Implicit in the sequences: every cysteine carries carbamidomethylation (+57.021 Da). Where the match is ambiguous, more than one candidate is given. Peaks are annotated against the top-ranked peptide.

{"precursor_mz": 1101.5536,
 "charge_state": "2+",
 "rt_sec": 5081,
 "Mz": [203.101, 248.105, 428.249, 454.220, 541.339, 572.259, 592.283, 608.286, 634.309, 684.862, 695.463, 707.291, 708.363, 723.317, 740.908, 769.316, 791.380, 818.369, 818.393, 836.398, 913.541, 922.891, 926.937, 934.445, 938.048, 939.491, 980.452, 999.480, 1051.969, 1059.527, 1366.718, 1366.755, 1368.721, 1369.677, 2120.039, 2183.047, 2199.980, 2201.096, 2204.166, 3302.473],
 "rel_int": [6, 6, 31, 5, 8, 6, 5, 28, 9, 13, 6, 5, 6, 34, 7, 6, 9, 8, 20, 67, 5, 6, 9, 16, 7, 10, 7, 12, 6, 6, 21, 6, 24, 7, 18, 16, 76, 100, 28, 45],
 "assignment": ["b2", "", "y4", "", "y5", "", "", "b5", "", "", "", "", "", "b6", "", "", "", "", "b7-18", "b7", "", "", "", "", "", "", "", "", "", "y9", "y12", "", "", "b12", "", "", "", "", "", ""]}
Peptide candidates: {"TTYLEDLPPLPEYELPPSK": "high"}
Calculated monoisotopic mass: 2201.1144 Da
Precursor mass error: -9.9 ppm
Explained intensity: 32%
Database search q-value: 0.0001
Protein match: G-rich sequence factor 1 (GRSF1, A0AAF6DM24)
Location: 253-271
Organism: Bos taurus
Neutral mass: 2201.093 Da
Order taken from the database: Y3-E5, P8-L10, P11-E12, Y13-E14, P16-K19

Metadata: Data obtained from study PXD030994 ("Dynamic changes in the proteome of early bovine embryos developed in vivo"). The sample is from Bos taurus. Sample details: strain: Holstein (donor dams); material: pooled embryos; setting: developed in vivo; time: blastocyst. Enzyme used for proteolysis: trypsin. Measurements were performed with timsTOF Pro as the instrument.